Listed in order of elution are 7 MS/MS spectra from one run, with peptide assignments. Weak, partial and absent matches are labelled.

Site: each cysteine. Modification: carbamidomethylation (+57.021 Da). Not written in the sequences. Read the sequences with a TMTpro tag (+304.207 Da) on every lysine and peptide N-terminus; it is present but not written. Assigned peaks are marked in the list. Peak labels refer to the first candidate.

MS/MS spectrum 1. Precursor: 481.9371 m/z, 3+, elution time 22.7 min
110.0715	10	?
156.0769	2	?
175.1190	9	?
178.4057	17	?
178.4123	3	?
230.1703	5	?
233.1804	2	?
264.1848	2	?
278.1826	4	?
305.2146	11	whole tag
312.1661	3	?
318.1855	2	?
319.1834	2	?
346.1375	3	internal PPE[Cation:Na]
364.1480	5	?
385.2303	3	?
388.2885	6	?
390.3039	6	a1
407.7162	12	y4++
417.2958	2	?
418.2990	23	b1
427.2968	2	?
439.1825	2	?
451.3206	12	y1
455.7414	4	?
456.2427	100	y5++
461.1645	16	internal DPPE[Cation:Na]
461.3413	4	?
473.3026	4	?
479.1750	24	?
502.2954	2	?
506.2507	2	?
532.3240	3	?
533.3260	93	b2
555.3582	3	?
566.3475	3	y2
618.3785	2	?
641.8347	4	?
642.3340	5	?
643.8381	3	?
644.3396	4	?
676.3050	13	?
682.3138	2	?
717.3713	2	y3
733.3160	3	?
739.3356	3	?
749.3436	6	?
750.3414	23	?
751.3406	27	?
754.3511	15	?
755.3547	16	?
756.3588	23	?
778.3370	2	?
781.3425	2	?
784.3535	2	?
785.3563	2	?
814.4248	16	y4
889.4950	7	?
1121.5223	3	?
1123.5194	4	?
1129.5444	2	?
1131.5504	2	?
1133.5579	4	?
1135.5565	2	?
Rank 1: LDPPEDK with a sodium ion in place of a proton (+21.982 Da); the site is not settled [90%]
Protein: Pre-mRNA-splicing factor RBM22 (RBM22, Q9NW64); Neutral mass: 1442.789 Da

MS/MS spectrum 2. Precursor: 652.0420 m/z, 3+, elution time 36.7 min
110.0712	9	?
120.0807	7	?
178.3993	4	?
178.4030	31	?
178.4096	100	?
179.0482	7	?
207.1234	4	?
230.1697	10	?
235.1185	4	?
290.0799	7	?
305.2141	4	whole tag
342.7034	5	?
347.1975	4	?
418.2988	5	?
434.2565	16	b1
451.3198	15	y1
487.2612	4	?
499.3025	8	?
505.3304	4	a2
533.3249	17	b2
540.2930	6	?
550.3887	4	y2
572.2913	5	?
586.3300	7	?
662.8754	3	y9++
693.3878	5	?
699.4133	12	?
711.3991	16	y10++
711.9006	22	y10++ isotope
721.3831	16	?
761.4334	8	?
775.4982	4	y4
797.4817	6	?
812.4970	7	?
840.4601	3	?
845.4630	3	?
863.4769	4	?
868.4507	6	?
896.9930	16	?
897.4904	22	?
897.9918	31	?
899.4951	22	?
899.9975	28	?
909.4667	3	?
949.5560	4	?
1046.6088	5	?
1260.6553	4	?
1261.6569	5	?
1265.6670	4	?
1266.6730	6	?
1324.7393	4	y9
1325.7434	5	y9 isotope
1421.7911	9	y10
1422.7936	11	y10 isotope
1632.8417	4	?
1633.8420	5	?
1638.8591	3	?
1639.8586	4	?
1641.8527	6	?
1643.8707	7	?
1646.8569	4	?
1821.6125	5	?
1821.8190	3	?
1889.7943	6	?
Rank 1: EVPPTETVPQVK and a sodium ion in place of a proton (+21.982 Da), position not fixed by the fragments [40%]
Neutral mass: 1953.104 Da

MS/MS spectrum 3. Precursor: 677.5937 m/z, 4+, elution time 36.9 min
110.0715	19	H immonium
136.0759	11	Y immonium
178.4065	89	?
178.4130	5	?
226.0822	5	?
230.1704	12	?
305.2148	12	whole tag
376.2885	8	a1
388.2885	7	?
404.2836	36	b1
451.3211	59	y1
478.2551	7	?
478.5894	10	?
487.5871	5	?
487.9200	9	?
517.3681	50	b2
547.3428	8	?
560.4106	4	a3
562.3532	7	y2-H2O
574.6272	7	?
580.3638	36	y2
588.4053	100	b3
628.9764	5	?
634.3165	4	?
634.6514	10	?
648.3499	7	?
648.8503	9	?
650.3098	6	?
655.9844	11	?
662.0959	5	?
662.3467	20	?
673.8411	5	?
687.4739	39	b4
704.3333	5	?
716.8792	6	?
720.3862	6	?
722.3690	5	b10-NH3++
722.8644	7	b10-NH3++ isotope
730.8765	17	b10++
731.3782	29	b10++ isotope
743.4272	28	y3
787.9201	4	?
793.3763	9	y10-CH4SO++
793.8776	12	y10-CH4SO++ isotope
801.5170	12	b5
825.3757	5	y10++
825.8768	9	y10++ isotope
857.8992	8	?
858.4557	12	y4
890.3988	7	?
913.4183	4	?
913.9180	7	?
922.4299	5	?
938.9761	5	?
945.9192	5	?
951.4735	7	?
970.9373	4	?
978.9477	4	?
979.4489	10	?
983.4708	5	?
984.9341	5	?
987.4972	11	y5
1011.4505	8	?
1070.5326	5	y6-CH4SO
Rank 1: VLAVNQENEHLM[Oxidation]EDYEK plus a sodium ion in place of a proton (+21.982 Da), site not determined [90%]
Protein: Alpha-actinin-4 (ACTN4, O43707); Neutral mass: 2706.346 Da

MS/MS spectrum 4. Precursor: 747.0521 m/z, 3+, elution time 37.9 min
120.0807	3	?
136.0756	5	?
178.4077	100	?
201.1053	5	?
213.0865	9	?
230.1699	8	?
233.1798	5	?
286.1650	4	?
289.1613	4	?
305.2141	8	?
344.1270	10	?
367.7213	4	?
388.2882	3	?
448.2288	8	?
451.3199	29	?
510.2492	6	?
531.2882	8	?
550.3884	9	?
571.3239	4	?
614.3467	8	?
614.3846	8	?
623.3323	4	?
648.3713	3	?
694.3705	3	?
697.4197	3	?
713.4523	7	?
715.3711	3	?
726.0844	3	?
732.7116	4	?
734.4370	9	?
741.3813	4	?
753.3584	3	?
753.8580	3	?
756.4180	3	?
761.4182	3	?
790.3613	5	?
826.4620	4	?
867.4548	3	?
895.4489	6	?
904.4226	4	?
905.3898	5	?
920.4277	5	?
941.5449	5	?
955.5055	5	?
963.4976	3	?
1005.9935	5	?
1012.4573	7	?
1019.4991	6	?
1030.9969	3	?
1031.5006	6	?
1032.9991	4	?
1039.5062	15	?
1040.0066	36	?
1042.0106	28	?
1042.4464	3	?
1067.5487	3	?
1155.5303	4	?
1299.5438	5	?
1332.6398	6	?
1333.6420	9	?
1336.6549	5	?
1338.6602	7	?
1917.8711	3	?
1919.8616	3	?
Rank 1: no confident match
Neutral mass: 2238.134 Da

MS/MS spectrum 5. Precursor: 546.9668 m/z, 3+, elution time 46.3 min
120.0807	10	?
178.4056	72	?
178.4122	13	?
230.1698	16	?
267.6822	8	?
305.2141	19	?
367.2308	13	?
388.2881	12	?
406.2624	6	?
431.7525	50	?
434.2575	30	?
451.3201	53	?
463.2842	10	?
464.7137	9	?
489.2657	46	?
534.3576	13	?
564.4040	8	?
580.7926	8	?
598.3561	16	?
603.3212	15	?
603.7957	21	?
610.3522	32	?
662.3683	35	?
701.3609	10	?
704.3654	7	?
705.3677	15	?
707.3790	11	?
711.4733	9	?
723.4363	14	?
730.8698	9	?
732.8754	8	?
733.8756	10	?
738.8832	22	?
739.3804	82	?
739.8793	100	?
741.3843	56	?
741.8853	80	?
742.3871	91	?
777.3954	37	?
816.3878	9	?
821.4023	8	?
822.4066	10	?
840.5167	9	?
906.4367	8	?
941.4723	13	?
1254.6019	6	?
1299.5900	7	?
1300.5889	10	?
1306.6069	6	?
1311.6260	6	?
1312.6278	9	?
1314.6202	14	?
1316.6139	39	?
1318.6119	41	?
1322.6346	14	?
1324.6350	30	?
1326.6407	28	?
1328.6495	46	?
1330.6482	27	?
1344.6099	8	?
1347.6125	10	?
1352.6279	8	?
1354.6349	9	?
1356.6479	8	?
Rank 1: not identified
Neutral mass: 1637.879 Da

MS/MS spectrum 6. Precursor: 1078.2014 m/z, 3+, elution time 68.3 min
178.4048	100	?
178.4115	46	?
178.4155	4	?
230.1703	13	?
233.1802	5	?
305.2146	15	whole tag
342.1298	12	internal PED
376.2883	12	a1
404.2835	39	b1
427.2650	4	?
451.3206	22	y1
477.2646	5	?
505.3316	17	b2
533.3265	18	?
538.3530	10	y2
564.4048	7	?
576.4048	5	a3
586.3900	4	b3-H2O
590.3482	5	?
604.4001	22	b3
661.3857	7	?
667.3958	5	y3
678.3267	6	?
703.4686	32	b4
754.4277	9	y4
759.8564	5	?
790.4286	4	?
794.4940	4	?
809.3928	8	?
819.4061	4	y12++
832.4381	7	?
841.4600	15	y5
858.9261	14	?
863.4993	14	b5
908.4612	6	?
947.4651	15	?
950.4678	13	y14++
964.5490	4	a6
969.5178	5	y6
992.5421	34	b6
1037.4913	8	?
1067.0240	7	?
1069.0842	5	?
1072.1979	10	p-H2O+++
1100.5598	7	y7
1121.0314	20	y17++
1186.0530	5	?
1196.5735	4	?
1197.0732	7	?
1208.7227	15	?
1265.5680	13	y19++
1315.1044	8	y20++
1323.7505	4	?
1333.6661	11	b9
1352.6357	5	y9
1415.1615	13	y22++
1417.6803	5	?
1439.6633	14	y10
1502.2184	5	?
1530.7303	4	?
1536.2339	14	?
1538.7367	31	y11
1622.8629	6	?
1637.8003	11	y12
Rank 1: VTVVCEPEDYVVVSTEMQSSESK with a sodium ion in place of a proton (+21.982 Da) (unlocalised) [90%]
Protein: Bifunctional purine biosynthesis protein ATIC (ATIC, P31939); Neutral mass: 3231.582 Da

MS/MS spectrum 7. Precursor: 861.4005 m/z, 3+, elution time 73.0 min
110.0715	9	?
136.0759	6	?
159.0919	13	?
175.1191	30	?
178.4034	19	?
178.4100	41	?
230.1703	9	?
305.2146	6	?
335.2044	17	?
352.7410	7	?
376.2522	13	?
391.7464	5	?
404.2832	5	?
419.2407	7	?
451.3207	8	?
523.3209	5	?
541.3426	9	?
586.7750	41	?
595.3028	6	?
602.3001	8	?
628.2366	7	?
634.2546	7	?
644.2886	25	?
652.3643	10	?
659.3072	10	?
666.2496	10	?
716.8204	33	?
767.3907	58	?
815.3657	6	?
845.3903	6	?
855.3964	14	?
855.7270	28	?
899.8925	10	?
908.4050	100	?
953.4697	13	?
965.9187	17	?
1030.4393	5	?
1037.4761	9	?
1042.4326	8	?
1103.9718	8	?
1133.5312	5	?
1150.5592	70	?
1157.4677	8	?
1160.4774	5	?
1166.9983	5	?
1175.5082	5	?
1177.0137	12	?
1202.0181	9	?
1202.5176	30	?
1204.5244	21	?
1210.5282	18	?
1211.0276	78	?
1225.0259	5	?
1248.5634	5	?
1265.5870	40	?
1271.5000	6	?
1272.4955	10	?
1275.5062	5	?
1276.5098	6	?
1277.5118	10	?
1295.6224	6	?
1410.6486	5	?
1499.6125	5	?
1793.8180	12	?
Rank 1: no reliable match
Neutral mass: 2581.180 Da

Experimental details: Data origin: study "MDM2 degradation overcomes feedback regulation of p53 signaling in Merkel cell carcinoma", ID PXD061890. This one is from Homo sapiens. Protease used: trypsin. Mass spectrometer: Orbitrap Fusion Lumos. Fragmentation method: HCD.